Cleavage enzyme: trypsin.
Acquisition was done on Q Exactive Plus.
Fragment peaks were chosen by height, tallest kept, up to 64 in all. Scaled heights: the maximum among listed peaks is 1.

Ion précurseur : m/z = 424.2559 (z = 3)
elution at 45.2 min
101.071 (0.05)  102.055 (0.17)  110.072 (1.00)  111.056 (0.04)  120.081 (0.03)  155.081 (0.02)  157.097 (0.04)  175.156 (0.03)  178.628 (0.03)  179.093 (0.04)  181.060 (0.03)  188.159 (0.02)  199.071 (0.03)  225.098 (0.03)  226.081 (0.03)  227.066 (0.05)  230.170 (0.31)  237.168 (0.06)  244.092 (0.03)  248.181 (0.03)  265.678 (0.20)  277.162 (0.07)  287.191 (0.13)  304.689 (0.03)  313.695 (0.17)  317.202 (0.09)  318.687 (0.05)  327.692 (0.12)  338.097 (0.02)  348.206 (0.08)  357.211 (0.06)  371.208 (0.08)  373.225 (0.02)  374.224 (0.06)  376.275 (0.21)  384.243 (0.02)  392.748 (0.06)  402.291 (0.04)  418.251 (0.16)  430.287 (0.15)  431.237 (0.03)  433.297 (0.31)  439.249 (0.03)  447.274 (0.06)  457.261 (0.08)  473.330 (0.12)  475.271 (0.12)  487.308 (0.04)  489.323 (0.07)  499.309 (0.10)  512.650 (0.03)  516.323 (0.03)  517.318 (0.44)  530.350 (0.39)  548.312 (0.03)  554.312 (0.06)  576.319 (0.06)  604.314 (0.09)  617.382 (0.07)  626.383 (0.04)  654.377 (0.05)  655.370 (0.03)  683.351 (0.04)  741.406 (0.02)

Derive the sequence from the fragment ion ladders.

The precursor at m/z 424.2559 with charge 3+ has a neutral mass of 1269.746 Da.

y series, C-terminal end first, starting from the mass of water plus a proton (19.018):
y1 376.275: +357.257 = K(+229.16)
y2 433.297: +57.022 = G
y3 530.350: +97.053 = P
y4 617.382: +87.032 = S
Going from the last y ion to the whole peptide (MH+): 653.37 = a gap, not read here

b ions: N-terminus first, starting mass one proton (1.007):
b1 317.202: +316.195 = S with the terminal +229.16
b2 430.287: +113.085 = L/I
b3 517.318: +87.031 = S
b4 654.377: +137.059 = H
b5 741.406: +87.029 = S
Taking water and the last b ion from MH+ leaves 511.34 = a gap, not read here

So the match is [TMT6plex]-SLSHSPGK[TMT6plex], and its mass works out to 1269.745 Da. The masses do not tell L from I, so that choice is not read from the ladders.

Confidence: very high, 99%
Peak annotations: [(376.28, "y1"), (433.30, "y2"), (530.35, "y3"), (265.68, "y3^2"), (617.38, "y4"), (317.20, "b1"), (430.29, "b2"), (517.32, "b3"), (654.38, "b4"), (327.69, "b4^2"), (741.41, "b5"), (371.21, "b5^2"), (499.31, "b3-18"), (318.69, "b4-18^2"), (402.29, "a2"), (489.32, "a3"), (626.38, "a4"), (418.25, "p-18^3"), (155.08, "int PG"), (225.10, "int SH"), (110.07, "imm H"), (230.17, "whole tag")]